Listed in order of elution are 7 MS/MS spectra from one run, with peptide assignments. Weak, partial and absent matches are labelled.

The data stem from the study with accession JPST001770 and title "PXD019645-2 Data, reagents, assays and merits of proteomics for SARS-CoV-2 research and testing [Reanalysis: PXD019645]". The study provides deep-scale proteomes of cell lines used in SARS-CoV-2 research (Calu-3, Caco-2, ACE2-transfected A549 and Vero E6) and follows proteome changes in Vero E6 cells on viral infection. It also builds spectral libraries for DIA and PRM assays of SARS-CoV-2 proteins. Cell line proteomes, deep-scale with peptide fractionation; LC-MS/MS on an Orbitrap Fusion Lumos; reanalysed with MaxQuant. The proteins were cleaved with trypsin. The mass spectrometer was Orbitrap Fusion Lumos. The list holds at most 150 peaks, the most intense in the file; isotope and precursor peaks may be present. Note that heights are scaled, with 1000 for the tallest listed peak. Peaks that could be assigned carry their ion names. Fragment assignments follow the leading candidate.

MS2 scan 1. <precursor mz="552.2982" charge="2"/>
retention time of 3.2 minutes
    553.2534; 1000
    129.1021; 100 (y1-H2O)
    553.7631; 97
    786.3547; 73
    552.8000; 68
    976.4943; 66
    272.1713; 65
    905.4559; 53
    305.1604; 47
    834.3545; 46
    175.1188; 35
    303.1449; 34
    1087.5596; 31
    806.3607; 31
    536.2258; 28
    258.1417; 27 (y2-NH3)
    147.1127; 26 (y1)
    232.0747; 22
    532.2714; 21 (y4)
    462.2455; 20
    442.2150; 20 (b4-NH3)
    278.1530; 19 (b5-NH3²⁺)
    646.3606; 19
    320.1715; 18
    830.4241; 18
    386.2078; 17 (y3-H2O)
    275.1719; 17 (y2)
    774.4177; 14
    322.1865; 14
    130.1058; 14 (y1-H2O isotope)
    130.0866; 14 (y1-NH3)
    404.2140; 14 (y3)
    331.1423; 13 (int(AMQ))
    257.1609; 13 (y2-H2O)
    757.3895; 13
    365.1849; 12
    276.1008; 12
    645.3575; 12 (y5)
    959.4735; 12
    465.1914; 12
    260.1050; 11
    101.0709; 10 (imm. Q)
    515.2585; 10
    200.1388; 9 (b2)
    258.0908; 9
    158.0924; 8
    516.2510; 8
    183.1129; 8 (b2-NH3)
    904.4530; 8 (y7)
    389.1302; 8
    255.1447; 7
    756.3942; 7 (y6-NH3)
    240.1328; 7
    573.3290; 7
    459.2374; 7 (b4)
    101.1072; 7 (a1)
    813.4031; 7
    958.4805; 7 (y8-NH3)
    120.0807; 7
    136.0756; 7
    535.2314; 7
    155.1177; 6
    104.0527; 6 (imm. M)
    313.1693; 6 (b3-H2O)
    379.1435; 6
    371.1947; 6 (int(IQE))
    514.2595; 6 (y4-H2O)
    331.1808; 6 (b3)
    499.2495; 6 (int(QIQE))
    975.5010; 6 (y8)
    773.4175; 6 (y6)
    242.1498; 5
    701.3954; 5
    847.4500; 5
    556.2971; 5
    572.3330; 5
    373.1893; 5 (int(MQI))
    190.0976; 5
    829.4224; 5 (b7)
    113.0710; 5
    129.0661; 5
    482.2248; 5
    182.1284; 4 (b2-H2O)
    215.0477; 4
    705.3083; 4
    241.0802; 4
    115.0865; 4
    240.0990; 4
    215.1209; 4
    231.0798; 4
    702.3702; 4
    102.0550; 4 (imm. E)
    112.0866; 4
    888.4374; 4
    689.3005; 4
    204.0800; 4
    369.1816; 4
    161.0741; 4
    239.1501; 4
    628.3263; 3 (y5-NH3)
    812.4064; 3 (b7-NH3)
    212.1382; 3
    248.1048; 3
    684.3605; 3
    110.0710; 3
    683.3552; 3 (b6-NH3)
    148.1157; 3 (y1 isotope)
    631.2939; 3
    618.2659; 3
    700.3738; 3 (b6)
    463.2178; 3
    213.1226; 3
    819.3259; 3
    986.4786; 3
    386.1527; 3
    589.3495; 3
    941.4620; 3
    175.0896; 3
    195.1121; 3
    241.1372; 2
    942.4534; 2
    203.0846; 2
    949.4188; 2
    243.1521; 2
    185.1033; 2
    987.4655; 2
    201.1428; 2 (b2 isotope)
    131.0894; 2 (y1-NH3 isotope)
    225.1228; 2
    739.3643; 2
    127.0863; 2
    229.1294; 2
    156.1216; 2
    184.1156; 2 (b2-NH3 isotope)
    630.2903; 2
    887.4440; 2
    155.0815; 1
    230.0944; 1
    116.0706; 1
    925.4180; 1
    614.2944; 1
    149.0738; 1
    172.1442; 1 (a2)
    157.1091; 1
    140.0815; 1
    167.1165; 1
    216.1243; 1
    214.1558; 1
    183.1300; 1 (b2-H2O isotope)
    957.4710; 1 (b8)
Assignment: KAMQIQEQK, 99%
Elemental formula: C46H82N14O15S | Bonds covered: 8 of 8

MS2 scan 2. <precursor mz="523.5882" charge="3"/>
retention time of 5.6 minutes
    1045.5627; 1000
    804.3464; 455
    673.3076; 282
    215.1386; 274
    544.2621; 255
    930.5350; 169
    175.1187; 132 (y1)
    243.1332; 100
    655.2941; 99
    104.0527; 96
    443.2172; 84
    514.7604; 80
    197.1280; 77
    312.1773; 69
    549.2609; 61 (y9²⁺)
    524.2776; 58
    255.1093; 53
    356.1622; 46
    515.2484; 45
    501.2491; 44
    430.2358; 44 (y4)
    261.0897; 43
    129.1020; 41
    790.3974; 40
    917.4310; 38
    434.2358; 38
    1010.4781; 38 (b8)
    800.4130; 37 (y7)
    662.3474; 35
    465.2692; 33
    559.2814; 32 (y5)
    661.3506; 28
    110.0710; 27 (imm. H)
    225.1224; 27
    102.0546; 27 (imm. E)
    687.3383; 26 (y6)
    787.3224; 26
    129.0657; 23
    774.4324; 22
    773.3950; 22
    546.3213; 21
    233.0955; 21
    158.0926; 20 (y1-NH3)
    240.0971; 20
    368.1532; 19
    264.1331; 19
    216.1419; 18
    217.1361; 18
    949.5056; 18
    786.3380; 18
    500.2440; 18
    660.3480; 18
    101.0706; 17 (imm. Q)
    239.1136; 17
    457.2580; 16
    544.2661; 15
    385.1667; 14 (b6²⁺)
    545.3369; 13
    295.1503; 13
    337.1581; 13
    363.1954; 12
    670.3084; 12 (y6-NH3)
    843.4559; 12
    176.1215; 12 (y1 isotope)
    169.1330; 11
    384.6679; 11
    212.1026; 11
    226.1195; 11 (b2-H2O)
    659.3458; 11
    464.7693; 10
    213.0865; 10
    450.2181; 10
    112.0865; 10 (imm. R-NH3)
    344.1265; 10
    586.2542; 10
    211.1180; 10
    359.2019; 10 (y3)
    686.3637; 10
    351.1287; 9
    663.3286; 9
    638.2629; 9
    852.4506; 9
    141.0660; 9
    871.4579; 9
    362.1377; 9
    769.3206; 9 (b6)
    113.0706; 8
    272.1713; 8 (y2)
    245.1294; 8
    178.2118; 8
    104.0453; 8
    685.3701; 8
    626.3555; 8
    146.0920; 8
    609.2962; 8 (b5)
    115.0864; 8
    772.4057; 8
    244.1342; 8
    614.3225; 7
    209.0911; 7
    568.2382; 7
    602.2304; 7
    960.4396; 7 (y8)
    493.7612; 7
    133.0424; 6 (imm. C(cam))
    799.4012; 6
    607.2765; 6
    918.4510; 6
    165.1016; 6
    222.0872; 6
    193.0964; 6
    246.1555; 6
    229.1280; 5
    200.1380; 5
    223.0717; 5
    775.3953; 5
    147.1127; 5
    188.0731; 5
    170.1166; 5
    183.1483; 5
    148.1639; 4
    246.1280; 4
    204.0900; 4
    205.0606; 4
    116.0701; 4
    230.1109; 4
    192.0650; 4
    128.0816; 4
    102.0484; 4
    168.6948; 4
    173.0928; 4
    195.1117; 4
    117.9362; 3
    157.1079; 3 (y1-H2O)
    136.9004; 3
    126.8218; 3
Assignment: DKLDHC[Carbamidomethyl]LQEASPR, 90%
Elemental formula: C64H105N21O23S | Bonds covered: 9 of 12

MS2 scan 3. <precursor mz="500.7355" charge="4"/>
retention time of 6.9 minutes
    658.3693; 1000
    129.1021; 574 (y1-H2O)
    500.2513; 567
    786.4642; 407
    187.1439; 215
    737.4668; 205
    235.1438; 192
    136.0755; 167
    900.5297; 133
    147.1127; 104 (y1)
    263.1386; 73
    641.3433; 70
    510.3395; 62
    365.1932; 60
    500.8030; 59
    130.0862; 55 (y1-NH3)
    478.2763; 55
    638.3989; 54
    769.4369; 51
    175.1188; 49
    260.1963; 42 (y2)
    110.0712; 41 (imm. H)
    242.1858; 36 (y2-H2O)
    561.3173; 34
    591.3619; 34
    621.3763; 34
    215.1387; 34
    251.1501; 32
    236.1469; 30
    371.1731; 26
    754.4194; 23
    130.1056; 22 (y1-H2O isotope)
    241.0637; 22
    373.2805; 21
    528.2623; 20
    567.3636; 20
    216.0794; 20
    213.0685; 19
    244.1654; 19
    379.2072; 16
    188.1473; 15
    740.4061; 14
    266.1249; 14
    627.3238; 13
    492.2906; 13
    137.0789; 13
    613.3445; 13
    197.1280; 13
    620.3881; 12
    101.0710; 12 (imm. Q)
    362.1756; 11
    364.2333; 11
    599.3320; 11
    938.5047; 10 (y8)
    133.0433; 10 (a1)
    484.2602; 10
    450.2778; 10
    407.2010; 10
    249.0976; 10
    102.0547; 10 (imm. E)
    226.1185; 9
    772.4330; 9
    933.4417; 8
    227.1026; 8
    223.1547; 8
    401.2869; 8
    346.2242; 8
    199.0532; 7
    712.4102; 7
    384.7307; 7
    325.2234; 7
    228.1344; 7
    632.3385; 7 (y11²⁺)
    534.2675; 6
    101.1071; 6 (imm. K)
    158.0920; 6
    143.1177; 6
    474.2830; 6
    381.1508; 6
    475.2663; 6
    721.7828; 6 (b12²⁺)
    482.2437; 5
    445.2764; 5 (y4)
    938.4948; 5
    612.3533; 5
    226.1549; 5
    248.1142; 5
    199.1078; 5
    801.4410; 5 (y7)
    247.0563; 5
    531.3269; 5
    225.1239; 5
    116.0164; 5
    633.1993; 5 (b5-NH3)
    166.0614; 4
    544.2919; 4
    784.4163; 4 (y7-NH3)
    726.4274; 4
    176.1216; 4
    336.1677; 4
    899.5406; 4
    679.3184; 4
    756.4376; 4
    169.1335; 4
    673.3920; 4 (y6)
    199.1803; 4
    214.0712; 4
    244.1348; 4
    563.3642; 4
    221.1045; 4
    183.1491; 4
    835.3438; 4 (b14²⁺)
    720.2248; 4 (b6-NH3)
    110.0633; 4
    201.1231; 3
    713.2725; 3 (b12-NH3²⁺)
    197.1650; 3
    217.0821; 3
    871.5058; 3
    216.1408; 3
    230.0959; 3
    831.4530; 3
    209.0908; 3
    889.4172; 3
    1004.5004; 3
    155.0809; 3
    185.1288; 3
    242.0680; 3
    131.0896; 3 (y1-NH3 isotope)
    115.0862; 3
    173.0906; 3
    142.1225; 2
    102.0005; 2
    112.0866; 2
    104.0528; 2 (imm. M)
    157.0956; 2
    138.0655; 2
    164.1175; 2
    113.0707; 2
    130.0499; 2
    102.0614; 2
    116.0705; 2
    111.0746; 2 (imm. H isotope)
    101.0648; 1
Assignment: C[Carbamidomethyl]MDKDSPEVHQDLNALK, 60%; else none of these, 40%

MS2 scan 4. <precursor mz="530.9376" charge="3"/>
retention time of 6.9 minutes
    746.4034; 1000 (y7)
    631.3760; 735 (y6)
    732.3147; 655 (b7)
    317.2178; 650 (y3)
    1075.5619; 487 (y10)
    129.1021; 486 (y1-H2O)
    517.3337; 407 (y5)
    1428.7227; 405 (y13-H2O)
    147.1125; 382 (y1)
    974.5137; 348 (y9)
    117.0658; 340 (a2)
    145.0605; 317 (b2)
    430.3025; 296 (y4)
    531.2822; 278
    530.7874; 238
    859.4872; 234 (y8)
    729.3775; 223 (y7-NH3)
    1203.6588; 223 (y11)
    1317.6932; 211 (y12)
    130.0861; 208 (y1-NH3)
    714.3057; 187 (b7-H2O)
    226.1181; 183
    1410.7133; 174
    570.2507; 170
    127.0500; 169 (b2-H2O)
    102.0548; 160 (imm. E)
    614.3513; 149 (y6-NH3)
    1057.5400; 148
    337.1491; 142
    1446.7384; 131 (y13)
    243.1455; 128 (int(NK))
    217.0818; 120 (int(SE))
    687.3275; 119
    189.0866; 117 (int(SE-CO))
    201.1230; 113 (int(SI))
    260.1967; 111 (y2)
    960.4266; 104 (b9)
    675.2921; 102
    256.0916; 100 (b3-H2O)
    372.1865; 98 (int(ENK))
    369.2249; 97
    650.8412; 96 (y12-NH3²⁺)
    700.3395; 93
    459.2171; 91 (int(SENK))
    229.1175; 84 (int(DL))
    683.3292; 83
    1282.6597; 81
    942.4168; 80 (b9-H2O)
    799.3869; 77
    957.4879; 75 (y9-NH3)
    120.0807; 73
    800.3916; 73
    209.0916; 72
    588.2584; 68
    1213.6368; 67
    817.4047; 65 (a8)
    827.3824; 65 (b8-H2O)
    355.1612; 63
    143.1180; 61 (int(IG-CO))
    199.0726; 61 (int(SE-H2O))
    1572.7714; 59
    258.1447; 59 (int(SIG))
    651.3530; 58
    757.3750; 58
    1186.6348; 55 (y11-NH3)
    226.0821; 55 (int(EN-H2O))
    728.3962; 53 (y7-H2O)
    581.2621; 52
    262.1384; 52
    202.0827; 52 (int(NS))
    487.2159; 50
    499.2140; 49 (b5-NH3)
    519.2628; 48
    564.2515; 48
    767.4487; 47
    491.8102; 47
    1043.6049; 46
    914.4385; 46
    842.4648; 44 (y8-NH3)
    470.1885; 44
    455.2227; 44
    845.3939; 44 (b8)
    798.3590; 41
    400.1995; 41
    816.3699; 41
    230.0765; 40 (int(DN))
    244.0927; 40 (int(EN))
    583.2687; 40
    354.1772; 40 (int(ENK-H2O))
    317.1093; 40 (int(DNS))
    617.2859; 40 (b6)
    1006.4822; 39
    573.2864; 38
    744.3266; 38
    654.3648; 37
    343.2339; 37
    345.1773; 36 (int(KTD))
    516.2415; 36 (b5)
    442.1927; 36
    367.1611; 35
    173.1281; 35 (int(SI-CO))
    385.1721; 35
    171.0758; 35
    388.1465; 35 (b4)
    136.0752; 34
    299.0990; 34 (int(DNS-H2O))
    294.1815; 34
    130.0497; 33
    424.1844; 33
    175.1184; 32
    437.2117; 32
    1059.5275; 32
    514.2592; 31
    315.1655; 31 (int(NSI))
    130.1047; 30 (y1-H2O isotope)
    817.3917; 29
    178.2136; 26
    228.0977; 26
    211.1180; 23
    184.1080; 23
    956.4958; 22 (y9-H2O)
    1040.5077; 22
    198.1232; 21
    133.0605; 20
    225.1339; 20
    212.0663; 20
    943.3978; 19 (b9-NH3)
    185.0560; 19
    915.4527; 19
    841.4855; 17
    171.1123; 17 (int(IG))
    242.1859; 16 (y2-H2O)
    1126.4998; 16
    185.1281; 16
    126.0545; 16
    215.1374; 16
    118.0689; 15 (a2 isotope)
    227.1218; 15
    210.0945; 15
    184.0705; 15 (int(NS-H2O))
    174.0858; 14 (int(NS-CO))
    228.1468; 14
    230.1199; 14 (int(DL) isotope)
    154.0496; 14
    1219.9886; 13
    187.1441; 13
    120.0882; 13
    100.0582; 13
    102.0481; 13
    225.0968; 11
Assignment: GSENKTDLDNSIGIK, 99%
Elemental formula: C65H111N19O27 | Bonds covered: 13 of 14

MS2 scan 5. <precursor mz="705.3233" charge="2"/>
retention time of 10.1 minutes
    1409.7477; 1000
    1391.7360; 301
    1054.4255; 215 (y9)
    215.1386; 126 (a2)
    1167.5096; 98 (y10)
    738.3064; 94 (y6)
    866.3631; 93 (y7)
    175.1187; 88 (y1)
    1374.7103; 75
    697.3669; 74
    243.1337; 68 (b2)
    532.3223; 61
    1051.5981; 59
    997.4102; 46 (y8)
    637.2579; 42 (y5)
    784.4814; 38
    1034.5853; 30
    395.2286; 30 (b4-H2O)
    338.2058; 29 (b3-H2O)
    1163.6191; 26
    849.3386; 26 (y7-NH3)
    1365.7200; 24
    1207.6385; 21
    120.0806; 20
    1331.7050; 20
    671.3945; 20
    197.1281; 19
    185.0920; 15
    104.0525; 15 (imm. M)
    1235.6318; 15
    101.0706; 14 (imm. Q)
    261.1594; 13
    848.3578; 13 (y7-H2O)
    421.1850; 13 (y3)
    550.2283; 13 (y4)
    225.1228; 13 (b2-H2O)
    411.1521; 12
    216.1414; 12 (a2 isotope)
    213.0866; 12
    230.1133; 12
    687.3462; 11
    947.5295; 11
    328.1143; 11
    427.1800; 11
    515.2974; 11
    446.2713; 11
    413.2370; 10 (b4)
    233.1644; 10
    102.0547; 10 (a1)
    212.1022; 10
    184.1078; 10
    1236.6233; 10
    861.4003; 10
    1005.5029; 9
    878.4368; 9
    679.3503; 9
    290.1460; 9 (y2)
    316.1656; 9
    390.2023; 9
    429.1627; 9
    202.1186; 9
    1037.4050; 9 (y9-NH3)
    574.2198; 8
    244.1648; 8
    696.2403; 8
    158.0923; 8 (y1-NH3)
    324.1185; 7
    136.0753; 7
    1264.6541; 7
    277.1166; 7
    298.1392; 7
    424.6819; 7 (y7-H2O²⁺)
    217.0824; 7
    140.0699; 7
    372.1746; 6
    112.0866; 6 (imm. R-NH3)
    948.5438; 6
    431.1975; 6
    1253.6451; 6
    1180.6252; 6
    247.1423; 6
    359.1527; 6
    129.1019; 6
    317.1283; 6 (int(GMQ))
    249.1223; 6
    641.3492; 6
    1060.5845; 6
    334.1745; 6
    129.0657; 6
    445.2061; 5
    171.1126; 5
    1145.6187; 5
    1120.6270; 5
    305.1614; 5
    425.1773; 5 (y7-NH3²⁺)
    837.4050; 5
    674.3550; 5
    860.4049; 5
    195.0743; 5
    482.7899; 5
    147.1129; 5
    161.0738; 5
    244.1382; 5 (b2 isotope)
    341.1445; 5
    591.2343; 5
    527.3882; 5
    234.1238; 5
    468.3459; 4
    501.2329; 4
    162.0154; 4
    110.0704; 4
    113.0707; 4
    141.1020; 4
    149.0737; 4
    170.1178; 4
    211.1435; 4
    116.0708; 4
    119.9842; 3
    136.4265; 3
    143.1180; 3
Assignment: EILGMQTSEMDR, 99%
Elemental formula: C56H96N16O22S2 | Bonds covered: 10 of 11

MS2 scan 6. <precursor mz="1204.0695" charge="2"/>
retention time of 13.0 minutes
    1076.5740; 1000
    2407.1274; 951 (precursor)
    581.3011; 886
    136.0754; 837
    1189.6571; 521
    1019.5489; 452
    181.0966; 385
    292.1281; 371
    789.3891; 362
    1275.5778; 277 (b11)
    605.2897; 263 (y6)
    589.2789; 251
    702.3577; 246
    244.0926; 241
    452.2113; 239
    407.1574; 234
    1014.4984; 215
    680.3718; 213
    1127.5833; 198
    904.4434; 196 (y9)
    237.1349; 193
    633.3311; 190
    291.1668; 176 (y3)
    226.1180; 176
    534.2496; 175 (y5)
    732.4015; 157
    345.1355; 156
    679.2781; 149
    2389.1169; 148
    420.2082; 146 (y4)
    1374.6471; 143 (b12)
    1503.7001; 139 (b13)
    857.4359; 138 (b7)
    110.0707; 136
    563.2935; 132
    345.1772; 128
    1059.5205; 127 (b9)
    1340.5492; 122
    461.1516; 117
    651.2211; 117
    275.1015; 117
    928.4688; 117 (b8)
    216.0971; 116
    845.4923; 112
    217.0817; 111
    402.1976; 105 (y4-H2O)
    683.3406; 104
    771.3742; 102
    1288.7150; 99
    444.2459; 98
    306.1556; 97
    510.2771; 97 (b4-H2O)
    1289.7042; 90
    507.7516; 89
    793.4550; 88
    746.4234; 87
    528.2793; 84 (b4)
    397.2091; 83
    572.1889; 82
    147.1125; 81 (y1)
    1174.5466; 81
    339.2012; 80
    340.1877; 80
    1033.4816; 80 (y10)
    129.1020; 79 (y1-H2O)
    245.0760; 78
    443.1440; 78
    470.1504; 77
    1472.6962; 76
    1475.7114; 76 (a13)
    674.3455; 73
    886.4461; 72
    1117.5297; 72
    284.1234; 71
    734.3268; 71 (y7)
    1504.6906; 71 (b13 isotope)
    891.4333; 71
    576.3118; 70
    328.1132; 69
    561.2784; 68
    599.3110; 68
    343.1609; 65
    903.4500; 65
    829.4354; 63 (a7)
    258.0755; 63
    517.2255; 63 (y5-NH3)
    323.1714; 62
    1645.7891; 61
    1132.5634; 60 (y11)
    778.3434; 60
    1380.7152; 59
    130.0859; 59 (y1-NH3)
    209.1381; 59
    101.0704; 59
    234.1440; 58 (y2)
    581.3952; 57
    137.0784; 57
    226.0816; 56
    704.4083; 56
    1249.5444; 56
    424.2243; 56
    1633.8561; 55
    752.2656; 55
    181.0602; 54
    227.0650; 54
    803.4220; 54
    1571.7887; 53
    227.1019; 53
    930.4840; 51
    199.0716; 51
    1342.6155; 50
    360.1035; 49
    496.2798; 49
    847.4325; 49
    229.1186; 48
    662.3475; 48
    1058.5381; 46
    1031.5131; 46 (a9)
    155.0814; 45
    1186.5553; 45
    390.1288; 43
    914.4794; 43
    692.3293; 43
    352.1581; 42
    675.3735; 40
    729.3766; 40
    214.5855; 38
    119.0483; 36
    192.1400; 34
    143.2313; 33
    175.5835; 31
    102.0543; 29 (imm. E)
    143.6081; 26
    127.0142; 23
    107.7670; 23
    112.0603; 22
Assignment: LREELSEAMSEVEGLEANEGSK, 99%
Elemental formula: C98H163N27O41S | Bonds covered: 14 of 21

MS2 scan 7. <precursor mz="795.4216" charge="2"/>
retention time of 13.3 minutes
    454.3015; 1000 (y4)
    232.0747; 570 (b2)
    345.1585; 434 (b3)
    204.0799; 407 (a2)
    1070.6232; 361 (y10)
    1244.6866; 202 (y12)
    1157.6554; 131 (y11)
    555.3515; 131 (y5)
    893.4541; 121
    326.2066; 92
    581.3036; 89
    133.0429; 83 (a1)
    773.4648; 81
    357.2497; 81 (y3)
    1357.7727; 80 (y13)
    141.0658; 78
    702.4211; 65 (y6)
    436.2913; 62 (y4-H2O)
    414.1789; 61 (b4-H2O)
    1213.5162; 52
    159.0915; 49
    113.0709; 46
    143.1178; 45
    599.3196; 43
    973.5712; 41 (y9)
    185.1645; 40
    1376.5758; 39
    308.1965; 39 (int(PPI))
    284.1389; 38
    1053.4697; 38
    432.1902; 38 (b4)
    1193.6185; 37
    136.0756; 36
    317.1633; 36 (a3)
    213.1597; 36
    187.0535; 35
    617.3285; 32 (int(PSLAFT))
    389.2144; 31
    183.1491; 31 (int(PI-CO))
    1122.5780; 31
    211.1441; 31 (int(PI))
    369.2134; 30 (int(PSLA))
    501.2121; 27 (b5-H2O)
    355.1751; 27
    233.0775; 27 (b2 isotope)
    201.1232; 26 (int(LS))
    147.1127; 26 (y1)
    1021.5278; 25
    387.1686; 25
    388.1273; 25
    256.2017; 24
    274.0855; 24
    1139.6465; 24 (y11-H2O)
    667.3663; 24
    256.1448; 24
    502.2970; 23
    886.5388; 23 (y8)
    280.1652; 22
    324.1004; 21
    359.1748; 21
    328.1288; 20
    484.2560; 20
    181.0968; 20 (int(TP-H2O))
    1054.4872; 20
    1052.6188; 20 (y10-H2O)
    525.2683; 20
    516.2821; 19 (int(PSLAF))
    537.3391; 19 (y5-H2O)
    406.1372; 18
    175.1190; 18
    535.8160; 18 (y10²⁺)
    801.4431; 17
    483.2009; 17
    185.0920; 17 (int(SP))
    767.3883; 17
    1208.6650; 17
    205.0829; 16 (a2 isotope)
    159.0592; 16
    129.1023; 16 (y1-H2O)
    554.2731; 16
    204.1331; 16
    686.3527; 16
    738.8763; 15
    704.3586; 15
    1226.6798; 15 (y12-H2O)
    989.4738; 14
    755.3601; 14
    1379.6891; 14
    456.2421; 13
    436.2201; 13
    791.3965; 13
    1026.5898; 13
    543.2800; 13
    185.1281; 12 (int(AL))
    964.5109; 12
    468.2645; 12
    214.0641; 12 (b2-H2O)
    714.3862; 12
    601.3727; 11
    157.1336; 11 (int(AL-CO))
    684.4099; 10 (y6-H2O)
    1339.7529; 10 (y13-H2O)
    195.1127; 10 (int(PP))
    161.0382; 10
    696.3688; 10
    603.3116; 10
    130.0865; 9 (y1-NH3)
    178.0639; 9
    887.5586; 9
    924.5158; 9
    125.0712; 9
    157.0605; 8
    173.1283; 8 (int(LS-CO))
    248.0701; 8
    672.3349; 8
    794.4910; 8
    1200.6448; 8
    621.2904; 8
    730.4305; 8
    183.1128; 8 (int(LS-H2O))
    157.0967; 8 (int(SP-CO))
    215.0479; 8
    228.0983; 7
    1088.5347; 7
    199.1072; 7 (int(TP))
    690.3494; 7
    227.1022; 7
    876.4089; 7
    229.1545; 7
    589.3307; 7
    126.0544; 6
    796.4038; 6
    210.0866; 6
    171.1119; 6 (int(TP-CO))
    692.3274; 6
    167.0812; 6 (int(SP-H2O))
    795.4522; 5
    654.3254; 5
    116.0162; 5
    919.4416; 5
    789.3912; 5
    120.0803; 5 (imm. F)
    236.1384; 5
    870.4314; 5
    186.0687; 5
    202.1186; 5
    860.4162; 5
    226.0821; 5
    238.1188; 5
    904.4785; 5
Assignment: C[Carbamidomethyl]ALSSPSLAFTPPIK at M+1, 90%
Elemental formula: C72H117N17O21S | Bonds covered: 11 of 14